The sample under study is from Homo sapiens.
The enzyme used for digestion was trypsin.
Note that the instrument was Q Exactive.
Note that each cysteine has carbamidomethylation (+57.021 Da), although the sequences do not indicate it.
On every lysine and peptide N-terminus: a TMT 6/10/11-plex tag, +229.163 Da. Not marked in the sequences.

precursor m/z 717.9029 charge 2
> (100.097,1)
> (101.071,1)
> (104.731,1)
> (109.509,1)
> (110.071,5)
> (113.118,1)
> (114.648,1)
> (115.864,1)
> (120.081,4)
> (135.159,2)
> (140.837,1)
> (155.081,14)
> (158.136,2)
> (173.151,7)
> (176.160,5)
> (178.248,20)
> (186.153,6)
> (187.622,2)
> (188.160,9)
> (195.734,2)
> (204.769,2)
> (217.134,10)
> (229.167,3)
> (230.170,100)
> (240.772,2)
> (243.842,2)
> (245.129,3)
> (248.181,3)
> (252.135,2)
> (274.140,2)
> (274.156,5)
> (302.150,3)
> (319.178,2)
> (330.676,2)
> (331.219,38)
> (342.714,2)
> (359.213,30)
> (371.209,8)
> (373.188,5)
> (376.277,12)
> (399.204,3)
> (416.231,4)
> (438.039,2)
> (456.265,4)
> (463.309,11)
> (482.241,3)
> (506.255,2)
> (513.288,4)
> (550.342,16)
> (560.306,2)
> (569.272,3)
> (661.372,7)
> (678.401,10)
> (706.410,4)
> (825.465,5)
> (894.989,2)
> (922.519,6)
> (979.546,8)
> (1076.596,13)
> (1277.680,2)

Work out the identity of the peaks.
101.07: immonium Q, 120.08: immonium F, 230.17: whole tag, 252.14: internal-PGP, 302.15: internal-GPF, 331.22: a1, 359.21: b1, 373.19: internal-PFQ, 376.28: y1, 399.20: internal-PGPF, 456.27: b2, 463.31: y2, 513.29: b3, 550.34: y3, 661.37: y4-NH3, 678.40: y4, 825.47: y5, 922.52: y6, 979.55: y7, 1076.60: y8

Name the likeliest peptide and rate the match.
EPGPFQSSK
Confidence: 99%

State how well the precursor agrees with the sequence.
Calc. m/z 717.9033, error -0.5 ppm.

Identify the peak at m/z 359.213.
The peak at m/z 359.213 is assigned to b1, which represents the first residue (E), charge 1+.

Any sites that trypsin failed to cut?
Count: 0.

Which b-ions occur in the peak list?
b1, b2 and b3.